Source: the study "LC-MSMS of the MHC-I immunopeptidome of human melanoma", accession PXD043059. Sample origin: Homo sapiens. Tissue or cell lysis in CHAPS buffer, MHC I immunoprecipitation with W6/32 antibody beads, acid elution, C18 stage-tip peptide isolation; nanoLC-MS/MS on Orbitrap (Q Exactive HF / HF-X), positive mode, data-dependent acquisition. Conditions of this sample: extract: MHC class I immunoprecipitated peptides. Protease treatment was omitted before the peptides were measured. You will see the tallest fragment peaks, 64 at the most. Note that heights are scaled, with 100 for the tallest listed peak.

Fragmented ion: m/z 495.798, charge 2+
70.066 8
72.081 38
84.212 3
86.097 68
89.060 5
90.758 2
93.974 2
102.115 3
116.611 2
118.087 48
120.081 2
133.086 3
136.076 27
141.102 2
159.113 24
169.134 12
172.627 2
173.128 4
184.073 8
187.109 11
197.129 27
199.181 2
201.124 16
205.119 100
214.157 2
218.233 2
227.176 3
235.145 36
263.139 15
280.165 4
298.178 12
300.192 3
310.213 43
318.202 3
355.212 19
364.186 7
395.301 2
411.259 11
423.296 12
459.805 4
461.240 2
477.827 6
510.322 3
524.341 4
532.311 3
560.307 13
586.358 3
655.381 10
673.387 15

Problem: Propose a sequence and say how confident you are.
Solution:
* YVTPVLLSV [very strong]

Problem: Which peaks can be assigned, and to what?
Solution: 118.087 = y1 | 205.119 = y2 | 318.202 = y3 | 263.139 = b2 | 364.186 = b3 | 461.240 = b4 | 560.307 = b5 | 673.387 = b6 | 187.109 = y2-H2O | 300.192 = y3-H2O | 655.381 = b6-H2O | 235.145 = a2 | 532.311 = a5 | 169.134 = internal-PV-CO | 173.128 = internal-VT-CO | 197.129 = internal-PV | 199.181 = internal-LL-CO | 201.124 = internal-VT | 227.176 = internal-LL | 280.165 = internal-VTP-H2O | 298.178 = internal-VTP | 310.213 = internal-PVL | 411.259 = internal-TPVL | 423.296 = internal-PVLL | 70.066 = Imm-P | 72.081 = Imm-V | 86.097 = Imm-L/I | 136.076 = Imm-Y

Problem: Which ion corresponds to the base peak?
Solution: Ion y2 is the peak at m/z 205.119: the last 2 residues (SV), charge 1+.